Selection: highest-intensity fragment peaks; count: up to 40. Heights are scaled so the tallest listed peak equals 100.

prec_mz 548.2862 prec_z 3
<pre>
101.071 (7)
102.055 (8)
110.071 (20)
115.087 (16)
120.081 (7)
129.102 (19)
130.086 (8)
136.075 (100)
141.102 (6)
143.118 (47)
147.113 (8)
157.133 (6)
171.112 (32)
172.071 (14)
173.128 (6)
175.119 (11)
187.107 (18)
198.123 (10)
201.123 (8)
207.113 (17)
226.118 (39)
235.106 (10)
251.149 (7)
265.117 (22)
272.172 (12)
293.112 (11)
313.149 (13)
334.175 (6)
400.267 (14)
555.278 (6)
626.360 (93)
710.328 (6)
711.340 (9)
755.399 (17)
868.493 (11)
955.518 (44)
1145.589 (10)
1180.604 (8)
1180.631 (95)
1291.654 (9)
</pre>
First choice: VAYEPQSLEPEKPR, 99%
PTMs: none
Elemental formula: C73H115N19O24
Calculated monoisotopic mass: 1641.8362 Da
Error: +0.3 ppm
Intensity explained: 80%
Bonds covered: 10 of 13
Precursor neutral mass: 1641.837 Da
Peaks accounted for: 136.075 (Imm-Y) | 1180.631 (y10) | 626.360 (y5) | 143.118 (a2) | 955.518 (y8) | 226.118 (int. PQ) | 171.112 (b2) | 265.117 (int. YE-CO) | 755.399 (y6) | 207.113 (int. AY-CO) | 400.267 (y3) | 313.149 (int. PQS) | 272.172 (y2) | 293.112 (int. YE) | 868.493 (y7) | 175.119 (y1) | 235.106 (int. AY) | 198.123 (int. PQ-CO) | 1291.654 (y11-H2O) | 201.123 (int. SL) | 102.055 (Imm-E) | 101.071 (Imm-Q) | 334.175 (b3) | 555.278 (int. PQSLE) | 173.128 (int. SL-CO)

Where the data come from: Proteolysis: trypsin. MS used: Q Exactive. Multiply charged fragments may be listed at their singly charged m/z, since the data were charge-deconvoluted.